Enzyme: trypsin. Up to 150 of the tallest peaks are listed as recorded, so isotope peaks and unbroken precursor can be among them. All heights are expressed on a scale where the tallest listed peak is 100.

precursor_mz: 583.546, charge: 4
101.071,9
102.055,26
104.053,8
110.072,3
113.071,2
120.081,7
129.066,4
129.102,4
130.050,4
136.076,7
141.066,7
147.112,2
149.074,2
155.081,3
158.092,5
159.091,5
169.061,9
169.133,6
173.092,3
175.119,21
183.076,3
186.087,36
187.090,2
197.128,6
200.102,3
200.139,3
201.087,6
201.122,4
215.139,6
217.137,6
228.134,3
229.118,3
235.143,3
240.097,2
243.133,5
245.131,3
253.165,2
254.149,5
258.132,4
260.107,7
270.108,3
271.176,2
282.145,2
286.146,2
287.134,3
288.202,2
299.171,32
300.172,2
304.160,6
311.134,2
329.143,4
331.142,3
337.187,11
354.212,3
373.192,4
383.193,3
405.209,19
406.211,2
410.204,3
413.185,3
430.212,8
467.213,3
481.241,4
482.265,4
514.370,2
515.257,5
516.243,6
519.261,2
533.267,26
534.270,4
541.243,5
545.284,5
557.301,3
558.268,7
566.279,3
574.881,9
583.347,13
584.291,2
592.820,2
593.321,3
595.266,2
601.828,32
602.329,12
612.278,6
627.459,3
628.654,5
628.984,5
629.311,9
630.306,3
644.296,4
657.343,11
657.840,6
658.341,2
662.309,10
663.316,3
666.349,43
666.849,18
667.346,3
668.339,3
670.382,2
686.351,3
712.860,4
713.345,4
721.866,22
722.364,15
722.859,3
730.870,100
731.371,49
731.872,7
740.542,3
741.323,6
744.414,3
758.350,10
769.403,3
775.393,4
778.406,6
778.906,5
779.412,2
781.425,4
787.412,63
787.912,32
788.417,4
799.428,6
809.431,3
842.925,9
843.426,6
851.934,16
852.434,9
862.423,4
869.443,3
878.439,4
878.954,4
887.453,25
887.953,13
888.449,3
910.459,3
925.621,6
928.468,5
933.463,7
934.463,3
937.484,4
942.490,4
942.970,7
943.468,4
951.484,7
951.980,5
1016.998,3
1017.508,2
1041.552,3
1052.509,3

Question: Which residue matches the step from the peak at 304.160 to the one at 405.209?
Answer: Gap: 101.049 | Match: threonine (T) | Residue mass: 101.048

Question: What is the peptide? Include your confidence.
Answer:
- ANLMQAEIEELRASLEQTER, probability 0.99

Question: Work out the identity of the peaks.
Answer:
* 175.119 = y(1)
* 304.160 = y(2)
* 405.209 = y(3)
* 533.267 = y(4)
* 662.309 = y(5)
* 775.393 = y(6)
* 862.423 = y(7)
* 933.463 = y(8)
* 545.284 = y(9) 2+
* 601.828 = y(10) 2+
* 666.349 = y(11) 2+
* 730.870 = y(12) 2+
* 787.412 = y(13) 2+
* 851.934 = y(14) 2+
* 887.453 = y(15) 2+
* 951.484 = y(16) 2+
* 1016.998 = y(17) 2+
* 186.087 = b(2)
* 299.171 = b(3)
* 430.212 = b(4)
* 558.268 = b(5)
* 629.311 = b(6)
* 758.350 = b(7)
* 287.134 = y(2)-NH3
* 515.257 = y(4)-H2O
* 516.243 = y(4)-NH3
* 258.132 = y(4)-H2O 2+
* 644.296 = y(5)-H2O
* 592.820 = y(10)-H2O 2+
* 657.343 = y(11)-H2O 2+
* 721.866 = y(12)-H2O 2+
* 778.406 = y(13)-H2O 2+
* 842.925 = y(14)-H2O 2+
* 878.439 = y(15)-H2O 2+
* 942.970 = y(16)-NH3 2+
* 169.061 = b(2)-NH3
* 282.145 = b(3)-NH3
* 413.185 = b(4)-NH3
* 541.243 = b(5)-NH3
* 612.278 = b(6)-NH3
* 741.323 = b(7)-NH3
* 158.092 = a(2)
* 271.176 = a(3)
* 173.092 = int AE-CO
* 183.076 = int AE-H2O
* 200.102 = int QA
* 200.139 = int NL-CO
* 201.087 = int AE
* 201.122 = int SL
* 215.139 = int EI-CO
* 217.137 = int LM-CO
* 228.134 = int NL
* 243.133 = int EI
* 245.131 = int LM
* 260.107 = int MQ
* 311.134 = int QAE-H2O
* 329.143 = int QAE
* 331.142 = int MQA
* 373.192 = int LMQ
* 101.071 = imm Q
* 102.055 = imm E
* 104.053 = imm M
* 187.090 = b(2) M+1
* 300.172 = b(3) M+1
* 406.211 = y(3) M+1
* 534.270 = y(4) M+1
* 593.321 = y(10)-H2O 2+ M+1
* 602.329 = y(10) 2+ M+1
* 657.840 = y(11)-H2O 2+ M+1
* 658.341 = y(11)-H2O 2+ M+2
* 663.316 = y(5) M+1
* 666.849 = y(11) 2+ M+1
* 667.346 = y(11) 2+ M+2
* 722.364 = y(12)-H2O 2+ M+1
* 722.859 = y(12)-H2O 2+ M+2
* 731.371 = y(12) 2+ M+1
* 731.872 = y(12) 2+ M+2
* 778.906 = y(13)-H2O 2+ M+1
* 779.412 = y(13)-H2O 2+ M+2
* 787.912 = y(13) 2+ M+1
* 788.417 = y(13) 2+ M+2
* 843.426 = y(14)-H2O 2+ M+1
* 852.434 = y(14) 2+ M+1
* 887.953 = y(15) 2+ M+1
* 888.449 = y(15) 2+ M+2
* 934.463 = y(8) M+1
* 943.468 = y(16)-NH3 2+ M+1
* 951.980 = y(16) 2+ M+1
* 1017.508 = y(17) 2+ M+1

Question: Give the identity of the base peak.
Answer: m/z 730.870 = y(12) 2+; the last 12 residues (EELRASLEQTER), charge 2+.